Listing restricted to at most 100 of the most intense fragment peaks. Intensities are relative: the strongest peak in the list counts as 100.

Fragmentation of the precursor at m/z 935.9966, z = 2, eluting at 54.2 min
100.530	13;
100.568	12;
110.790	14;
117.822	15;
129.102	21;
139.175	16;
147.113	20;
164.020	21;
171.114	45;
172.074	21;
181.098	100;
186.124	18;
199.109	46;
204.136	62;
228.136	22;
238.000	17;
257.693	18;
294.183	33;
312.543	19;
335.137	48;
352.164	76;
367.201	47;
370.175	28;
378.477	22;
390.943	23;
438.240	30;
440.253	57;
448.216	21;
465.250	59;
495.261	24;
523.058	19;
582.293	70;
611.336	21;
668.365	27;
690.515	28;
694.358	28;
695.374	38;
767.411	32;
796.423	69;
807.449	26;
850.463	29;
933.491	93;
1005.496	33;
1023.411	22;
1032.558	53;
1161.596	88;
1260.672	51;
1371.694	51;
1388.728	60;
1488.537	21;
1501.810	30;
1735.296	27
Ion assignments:
147.11	y1
204.14	y2
367.20	y3
438.24	y4
495.26	y5
582.29	y6
695.37	y7
796.42	y8
933.49	y9
1032.56	y10
1161.60	y11
1260.67	y12
1388.73	y13
1501.81	y14
850.46	y16²⁺
172.07	b2
370.18	b4
129.10	y1-H2O
186.12	y2-H2O
1371.69	y13-NH3
352.16	b4-H2O
465.25	b5-H2O
171.11	PT-CO internal
181.10	PT-H2O internal
199.11	PT internal
228.14	QV internal
440.25	PTIQ internal
668.37	PTIQVE internal
Potential peptides:
1. GNPTIQVEVHTISGAYGK: confident, 99%
Error: +10.8 ppm; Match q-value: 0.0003; Order not shown by the fragments: G1-N2, P3-T4

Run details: Proteins were subjected to digestion with trypsin. The spectra come from Orbitrap Fusion Lumos, and fragmentation was by HCD.